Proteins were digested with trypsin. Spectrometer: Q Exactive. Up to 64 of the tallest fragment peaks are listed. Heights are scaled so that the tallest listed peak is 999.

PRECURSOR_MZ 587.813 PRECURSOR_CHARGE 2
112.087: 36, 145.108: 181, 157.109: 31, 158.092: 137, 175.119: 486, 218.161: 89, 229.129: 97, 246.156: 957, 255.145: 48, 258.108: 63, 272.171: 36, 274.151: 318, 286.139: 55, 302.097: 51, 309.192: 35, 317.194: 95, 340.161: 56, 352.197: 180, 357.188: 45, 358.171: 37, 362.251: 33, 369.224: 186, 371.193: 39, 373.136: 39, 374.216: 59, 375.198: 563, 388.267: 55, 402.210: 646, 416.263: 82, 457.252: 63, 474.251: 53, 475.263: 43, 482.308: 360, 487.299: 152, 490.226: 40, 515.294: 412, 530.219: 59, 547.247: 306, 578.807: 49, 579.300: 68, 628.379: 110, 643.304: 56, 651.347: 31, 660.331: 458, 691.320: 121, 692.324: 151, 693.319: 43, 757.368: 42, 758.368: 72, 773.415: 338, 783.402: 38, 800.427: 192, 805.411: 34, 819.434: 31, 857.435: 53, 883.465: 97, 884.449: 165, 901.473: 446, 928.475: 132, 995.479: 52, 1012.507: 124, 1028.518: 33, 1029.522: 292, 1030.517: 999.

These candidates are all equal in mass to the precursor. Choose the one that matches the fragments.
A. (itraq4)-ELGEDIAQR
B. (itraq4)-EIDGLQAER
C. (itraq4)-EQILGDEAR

C, that is, (itraq4)-EQILGDEAR. The number of matched b and y ions is 5 for A, 5 for B and 13 for C.

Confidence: near certain, 99%
Interpreted peaks: 112.087 [immonium R-NH3] | 145.108 [tag ion] | 157.109 [y1-H2O] | 158.092 [y1-NH3] | 175.119 [y1] | 229.129 [y2-NH3] | 246.156 [y2] | 274.151 [b1] | 286.139 [internal LGD] | 302.097 [internal GDE] | 357.188 [y3-H2O] | 358.171 [y3-NH3] | 373.136 [internal GDEA] | 374.216 [a2] | 375.198 [y3] | 402.210 [b2] | 487.299 [a3] | 490.226 [y4] | 515.294 [b3] | 530.219 [y5-NH3] | 547.247 [y5] | 578.807 [prec-H2O²⁺] | 579.300 [prec-NH3²⁺] | 628.379 [b4] | 643.304 [y6-NH3] | 660.331 [y6] | 773.415 [y7] | 783.402 [b6-NH3] | 800.427 [b6] | 883.465 [y8-H2O] | 884.449 [y8-NH3] | 901.473 [y8]